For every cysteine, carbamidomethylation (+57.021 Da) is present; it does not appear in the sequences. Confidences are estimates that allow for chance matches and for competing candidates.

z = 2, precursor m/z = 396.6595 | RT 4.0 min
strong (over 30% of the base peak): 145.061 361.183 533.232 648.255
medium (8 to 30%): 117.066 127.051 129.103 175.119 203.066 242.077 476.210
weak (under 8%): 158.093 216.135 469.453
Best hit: GSDGDGER 0.99
Intensity explained: 94%; Backbone bonds with an ion: 5 of 7; Protein match: Insulin receptor substrate 4 (IRS4, O14654); Organism: Homo sapiens; Neutral mass: 791.304 Da; Order not fixed by the main ion series: G1-S2, G6-E7
Peak labels: 361.183 y3, 533.232 y5, 648.255 y6, 145.061 b2, 117.066 a2, 127.051 b2-H2O, 175.119 y1, 476.210 y4, 242.077 b3-H2O, 203.066 internal-SD, 158.093 y1-NH3

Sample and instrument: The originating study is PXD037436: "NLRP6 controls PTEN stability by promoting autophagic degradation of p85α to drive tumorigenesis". The origin of the sample is Homo sapiens. The sample: treatment: Flag-p85α plasmid transfection; extract: anti-Flag immunoprecipitation, SDS-PAGE in-gel digest. The enzyme used for digestion was trypsin. Instrument and fragmentation method: Q Exactive, HCD.